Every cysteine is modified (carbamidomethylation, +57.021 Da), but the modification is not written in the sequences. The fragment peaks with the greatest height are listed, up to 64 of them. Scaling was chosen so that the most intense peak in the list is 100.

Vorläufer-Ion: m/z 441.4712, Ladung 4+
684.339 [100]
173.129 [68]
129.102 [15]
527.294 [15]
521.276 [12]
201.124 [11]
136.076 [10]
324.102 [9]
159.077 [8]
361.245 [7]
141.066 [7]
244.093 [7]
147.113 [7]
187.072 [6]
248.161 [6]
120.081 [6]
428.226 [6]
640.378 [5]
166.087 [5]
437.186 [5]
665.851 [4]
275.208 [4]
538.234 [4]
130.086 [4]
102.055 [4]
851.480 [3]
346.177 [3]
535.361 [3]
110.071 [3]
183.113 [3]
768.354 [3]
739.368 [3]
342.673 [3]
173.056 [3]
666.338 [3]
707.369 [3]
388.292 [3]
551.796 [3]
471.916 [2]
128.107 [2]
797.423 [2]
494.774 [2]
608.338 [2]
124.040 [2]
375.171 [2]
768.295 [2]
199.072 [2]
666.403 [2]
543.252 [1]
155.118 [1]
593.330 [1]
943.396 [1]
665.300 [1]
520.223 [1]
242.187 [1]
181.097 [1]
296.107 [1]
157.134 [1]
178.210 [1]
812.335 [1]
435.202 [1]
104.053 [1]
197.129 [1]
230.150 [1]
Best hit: GEVM(ox)DLNHGQMFLKK 99%
Mods: oxidation on M4
Chemical formula: C76H123N21O23S2
Bond coverage: 12 of 14
Measured neutral mass: 1761.856 Da
Order taken from the database: G1-E2, G9-Q10
What each peak is:
- 129.10: y1-18
- 159.08: a2
- 147.11: y1
- 187.07: b2
- 120.08: Imm-F
- 665.85: y11^2
- 275.21: y2
- 130.09: y1-17
- 102.06: Imm-E
- 851.48: y7
- 535.36: y4
- 110.07: Imm-H
- 739.37: y12^2
- 707.37: y12-64^2
- 388.29: y3
- 551.80: y9^2
- 494.77: y8^2
- 608.34: y10^2
- 666.40: y5
- 104.05: Imm-M

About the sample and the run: Origin (species): Borreliella burgdorferi. Cultured spirochetes; membrane proteins enriched by surface biotinylation, total proteome fractionated by high pH reversed-phase chromatography; tryptic digests analysed by LC-MS/MS (Q Exactive and other instruments). Conditions of this sample: run type: fraction series; strain: B31-5A4; extract: total proteome, high pH reversed-phase fractionation; fraction: fraction 5.